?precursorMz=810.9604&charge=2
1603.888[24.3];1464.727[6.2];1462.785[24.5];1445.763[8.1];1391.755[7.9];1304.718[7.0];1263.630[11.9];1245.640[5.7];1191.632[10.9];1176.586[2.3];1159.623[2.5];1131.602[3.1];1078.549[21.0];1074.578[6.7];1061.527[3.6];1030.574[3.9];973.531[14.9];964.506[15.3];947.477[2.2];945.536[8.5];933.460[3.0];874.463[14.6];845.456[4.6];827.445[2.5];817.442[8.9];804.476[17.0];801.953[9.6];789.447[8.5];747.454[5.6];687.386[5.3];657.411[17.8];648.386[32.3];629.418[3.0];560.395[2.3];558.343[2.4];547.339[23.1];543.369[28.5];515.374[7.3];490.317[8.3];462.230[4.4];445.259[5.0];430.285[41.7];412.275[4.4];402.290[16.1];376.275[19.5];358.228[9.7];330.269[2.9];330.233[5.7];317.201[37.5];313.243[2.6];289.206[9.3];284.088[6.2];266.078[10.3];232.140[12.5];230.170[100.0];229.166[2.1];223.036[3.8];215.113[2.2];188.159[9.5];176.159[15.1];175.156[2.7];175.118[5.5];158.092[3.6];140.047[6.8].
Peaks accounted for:
376.275 → y1 +K[+229.1629]
490.317 → y2 +N
547.339 → y3 +G
648.386 → y4 +T
747.454 → y5 +V
804.476 → y6 +G
964.506 → y7 +C[+57.0215]
1078.549 → y8 +N
1191.632 → y9 +L
1304.718 → y10 +L
317.201 → b1 +[+229.1629]-S
430.285 → b2 +L
543.369 → b3 +L
657.411 → b4 +N
817.442 → b5 +C[+57.0215]
874.463 → b6 +G
973.531 → b7 +V
1074.578 → b8 +T
1131.602 → b9 +G
1245.640 → b10 +N
947.477 → y7-NH3
1061.527 → y8-NH3
412.275 → b2-H2O
289.206 → a1
402.290 → a2
515.374 → a3
629.418 → a4
789.447 → a5
945.536 → a7
801.953 → prec-H2O²⁺
230.170 → tag ion
Top hit: [+229.1629]-SLLNC[+57.0215]GVTGNK[+229.1629] (prob. 0.99)
Molecular formula: C63[13C]8H123N17[15N]2O21S
Calculated monoisotopic mass: 1619.9071 Da
Precursor error: -0.5 ppm
Matched intensity: 70%
Backbone bonds with an ion: 10 of 10
Protein's organism: Nematostella vectensis
Precursor neutral mass: 1619.906 Da
Order not fixed by the main ion series: none

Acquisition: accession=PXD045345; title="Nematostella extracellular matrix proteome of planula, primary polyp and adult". The sample was sourced from Nematostella vectensis. Sample conditions: material: decellularized mesoglea (extracellular matrix). The digest was prepared with trypsin. The mass spectrometer used for acquisition was Q Exactive.